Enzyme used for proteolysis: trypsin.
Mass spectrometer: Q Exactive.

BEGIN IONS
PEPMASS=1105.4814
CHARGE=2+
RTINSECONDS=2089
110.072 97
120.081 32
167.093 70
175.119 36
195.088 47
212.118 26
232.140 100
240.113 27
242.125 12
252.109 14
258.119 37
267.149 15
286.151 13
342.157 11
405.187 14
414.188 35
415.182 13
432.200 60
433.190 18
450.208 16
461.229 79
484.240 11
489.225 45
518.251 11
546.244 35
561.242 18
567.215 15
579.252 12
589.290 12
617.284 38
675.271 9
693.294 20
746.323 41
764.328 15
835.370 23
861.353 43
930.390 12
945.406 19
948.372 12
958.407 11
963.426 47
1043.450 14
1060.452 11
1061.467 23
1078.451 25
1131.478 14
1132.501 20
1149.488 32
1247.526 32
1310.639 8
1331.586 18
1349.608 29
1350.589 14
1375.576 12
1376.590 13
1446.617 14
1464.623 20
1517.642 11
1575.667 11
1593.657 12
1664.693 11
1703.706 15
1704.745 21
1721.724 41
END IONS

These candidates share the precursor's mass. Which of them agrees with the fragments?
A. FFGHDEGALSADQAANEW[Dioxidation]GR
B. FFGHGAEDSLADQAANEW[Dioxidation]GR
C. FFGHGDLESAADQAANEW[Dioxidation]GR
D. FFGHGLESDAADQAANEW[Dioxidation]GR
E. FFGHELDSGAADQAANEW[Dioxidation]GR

B

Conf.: probable
Annotation: 110.072 [H immonium], 120.081 [F immonium], 167.093 [internal GH-CO], 175.119 [y1], 195.088 [internal GH], 232.140 [y2], 252.109 [internal GHG], 267.149 [a2], 342.157 [internal FGH], 432.200 [y3-H2O], 433.190 [y3-NH3], 450.208 [y3], 461.229 [a4], 489.225 [b4], 518.251 [a5], 546.244 [b5], 561.242 [y4-H2O], 579.252 [y4], 589.290 [a6], 617.284 [b6], 675.271 [y5-H2O], 693.294 [y5], 746.323 [b7], 764.328 [y6], 835.370 [y7], 861.353 [b8], 930.390 [b9-H2O], 945.406 [y8-H2O], 948.372 [b9], 958.407 [y18^2], 963.426 [y8], 1043.450 [b10-H2O], 1060.452 [y9-H2O], 1061.467 [b10], 1078.451 [y9], 1131.478 [y10-H2O], 1132.501 [b11], 1149.488 [y10], 1247.526 [b12], 1331.586 [y12-H2O], 1349.608 [y12], 1375.576 [b13], 1376.590 [b13 13C], 1446.617 [b14], 1464.623 [y13], 1517.642 [b15], 1575.667 [y14-H2O], 1593.657 [y14], 1664.693 [y15], 1703.706 [y16-H2O], 1721.724 [y16]